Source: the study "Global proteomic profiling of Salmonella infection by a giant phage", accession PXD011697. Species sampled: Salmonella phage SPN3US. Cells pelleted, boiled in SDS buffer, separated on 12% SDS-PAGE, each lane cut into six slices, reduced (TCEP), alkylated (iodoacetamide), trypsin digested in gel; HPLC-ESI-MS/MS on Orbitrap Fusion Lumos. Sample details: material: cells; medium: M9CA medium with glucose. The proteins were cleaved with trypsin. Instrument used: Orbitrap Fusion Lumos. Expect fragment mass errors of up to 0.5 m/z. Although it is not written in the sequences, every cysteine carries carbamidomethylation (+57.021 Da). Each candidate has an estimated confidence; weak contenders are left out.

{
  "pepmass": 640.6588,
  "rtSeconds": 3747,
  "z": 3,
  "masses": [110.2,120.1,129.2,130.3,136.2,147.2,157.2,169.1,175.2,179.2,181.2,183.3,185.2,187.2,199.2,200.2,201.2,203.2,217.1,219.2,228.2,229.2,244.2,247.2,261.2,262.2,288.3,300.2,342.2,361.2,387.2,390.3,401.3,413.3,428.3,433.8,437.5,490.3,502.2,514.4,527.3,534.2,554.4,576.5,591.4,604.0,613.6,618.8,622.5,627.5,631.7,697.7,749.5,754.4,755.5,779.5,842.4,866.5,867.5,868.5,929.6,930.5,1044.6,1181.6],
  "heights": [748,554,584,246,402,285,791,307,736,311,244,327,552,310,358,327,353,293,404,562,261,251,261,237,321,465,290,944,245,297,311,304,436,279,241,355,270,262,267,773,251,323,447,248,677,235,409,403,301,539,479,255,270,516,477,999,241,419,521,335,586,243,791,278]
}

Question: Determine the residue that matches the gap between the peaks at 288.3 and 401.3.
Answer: Here the gap is 113.0, a match for leucine or isoleucine (L/I) with its residue mass of 113.1.

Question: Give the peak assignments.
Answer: 175.2 [y1 +R]; 288.3 [y2 +L]; 401.3 [y3 +I]; 201.2 [y3++]; 514.4 [y4 +L]; 627.5 [y5 +I]; 842.4 [y7 +SQ]; 929.6 [y8 +S]; 1044.6 [y9 +D]; 1181.6 [y10 +H]; 591.4 [y10++]; 697.7 [y12++ +NV]; 779.5 [y13++ +Y]; 262.2 [b2 +M(ox)N]; 157.2 [y1-H2O]; 244.2 [b2-H2O]; 120.1 [a1]; 110.2 [H immonium]; 136.2 [Y immonium]; 930.5 [y8 isotope]

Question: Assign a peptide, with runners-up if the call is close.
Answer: M(ox)NTYNVHDSSQILILR
Probability: 99%

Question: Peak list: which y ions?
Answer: y1, y2, y3, y4, y5, y7, y8, y9, y10, y12 and y13.

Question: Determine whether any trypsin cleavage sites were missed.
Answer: No, none.